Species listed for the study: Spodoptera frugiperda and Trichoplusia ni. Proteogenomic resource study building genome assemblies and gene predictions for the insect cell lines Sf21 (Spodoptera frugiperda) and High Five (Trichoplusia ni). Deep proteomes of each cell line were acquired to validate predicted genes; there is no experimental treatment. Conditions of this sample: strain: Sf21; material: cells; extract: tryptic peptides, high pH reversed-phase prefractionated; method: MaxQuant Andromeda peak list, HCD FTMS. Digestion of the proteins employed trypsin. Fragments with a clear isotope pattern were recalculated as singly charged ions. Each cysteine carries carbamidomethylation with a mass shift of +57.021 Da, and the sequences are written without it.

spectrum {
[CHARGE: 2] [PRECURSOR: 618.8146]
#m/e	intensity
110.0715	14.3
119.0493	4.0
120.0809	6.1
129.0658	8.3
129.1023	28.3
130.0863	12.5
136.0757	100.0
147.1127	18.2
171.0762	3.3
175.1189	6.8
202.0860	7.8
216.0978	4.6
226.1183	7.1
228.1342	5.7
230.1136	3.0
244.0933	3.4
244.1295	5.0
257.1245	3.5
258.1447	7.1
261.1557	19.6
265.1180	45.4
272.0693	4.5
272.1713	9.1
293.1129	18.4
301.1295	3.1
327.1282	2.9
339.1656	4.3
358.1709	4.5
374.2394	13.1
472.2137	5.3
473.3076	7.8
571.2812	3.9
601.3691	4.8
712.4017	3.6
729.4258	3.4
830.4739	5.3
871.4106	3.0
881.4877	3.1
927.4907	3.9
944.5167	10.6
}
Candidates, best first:
- YENTQQVLNK (prob. 99%)
Explained intensity: 77% | Bonds covered: 8 of 9 | From protein: Protein lin-37 homolog (LOC118269066, A0A2H1WK65) | Location: 206-215 | Organism: Spodoptera frugiperda | Observed mass: 1235.615 Da
Interpreted peaks:
| m/z | ion |
|---|---|
| 129.1023 | y1-H2O |
| 130.0863 | y1-NH3 |
| 136.0757 | Imm-Y |
| 147.1127 | y1 |
| 216.0978 | int NT |
| 228.1342 | int QV |
| 230.1136 | int TQ |
| 244.0933 | int EN |
| 244.1295 | y2-NH3 |
| 257.1245 | int QQ |
| 261.1557 | y2 |
| 265.1180 | a2 |
| 293.1129 | b2 |
| 358.1709 | int TQQ |
| 374.2394 | y3 |
| 472.2137 | int NTQQ |
| 473.3076 | y4 |
| 601.3691 | y5 |
| 712.4017 | y6-NH3 |
| 729.4258 | y6 |
| 830.4739 | y7 |
| 927.4907 | y8-NH3 |
| 944.5167 | y8 |